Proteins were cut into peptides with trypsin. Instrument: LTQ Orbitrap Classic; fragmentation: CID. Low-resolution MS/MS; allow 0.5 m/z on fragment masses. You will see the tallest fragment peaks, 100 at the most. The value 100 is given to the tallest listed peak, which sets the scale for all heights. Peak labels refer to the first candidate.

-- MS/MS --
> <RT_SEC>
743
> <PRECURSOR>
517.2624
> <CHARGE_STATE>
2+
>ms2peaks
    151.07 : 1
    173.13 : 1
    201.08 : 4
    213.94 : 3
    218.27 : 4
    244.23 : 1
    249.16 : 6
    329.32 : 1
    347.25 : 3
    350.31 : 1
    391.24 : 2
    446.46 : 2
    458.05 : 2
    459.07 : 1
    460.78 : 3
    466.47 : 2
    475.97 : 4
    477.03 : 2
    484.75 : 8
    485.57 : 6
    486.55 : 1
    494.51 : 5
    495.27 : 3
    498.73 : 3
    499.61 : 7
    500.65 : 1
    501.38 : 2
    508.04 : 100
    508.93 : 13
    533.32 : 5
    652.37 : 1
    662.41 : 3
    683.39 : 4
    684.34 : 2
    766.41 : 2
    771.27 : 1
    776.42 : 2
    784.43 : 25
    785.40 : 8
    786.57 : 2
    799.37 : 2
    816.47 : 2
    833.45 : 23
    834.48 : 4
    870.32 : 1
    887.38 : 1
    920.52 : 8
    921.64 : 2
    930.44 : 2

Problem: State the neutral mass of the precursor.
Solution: In daltons, 1032.510, from (m/z − 1.00728) × 2.

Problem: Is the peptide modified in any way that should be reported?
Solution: No modification to report.

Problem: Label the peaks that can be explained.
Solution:
218.27 y2
347.25 y3
533.32 y5
662.41 y6
833.45 y8
920.52 y9
460.78 y9^2
799.37 b8-17
508.04 parent-18^2
834.48 y8+i
921.64 y9+i

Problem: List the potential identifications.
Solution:
- LSGNESVEAK [0.99]

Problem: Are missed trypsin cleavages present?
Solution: Missed sites: 0.

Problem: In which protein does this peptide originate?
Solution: PCMD domain-containing protein (KQP59_16795, A0AA46U918), residues 159 to 168 (shared; other genes: 3).

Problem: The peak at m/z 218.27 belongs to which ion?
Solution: The signal at m/z 218.27 is annotated y2: the last 2 residues (AK), charge 1+.